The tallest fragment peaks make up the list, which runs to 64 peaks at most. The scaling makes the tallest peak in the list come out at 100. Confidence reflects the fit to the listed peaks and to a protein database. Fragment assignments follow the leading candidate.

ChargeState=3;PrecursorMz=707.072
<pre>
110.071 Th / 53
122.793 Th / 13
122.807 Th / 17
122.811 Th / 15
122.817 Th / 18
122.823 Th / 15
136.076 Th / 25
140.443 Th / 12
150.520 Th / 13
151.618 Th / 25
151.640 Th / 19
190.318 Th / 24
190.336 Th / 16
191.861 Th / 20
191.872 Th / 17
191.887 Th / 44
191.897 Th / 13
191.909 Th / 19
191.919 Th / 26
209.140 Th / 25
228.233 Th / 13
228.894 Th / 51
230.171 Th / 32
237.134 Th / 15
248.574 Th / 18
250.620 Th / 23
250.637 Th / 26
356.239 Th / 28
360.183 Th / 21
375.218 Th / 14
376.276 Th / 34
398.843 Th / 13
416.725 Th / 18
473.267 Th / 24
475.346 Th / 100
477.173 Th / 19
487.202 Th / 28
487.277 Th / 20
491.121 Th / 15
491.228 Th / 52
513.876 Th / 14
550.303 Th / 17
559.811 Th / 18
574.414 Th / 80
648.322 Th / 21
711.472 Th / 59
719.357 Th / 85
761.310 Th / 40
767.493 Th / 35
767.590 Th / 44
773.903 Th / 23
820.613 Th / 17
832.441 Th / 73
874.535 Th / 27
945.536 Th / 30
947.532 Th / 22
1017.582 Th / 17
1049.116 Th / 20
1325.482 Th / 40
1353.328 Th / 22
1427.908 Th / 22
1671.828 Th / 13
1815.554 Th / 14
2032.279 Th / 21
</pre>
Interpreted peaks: 376.276 y1 | 475.346 y2 | 574.414 y3 | 711.472 y4 | 356.239 y4 2+ | 874.535 y5 | 648.322 b4 | 719.357 b5 | 832.441 b6 | 945.536 b7 | 110.071 imm(H) | 136.076 imm(Y) | 230.171 intact tag
Peptide call: [+229.1629]-DMTAAILATQYHVVK[+229.1629], probability 0.99
Mods: a TMT 6/10/11-plex tag on the N-terminus and a TMT 6/10/11-plex tag on K15 | Formula: C90[13C]8H161N21[15N]2O26S | Calculated monoisotopic mass: 2118.1913 Da | Backbone bonds with an ion: 9 of 14 | Source protein: UDP-N-acetylmuramoyl-tripeptide--D-alanyl-D-alanine ligase (murF, A0A6N2ZIP2) | Precursor neutral mass: 2118.194 Da

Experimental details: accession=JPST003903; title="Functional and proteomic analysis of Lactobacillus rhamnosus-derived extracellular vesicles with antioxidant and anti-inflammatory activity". The origin of the sample is Lacticaseibacillus rhamnosus. Recorded for this sample: strain: BS-Pro-8 (KCTC 15876BP); material: bacterial vesicles (extracellular vesicles and cell-derived vesicles, pooled); method: TMT 6-plex, nano-LC C18, Orbitrap Exploris 480; tmt channels: extracellular vesicles and cell-derived vesicles. Digested with trypsin. Precursor fragmentation: HCD.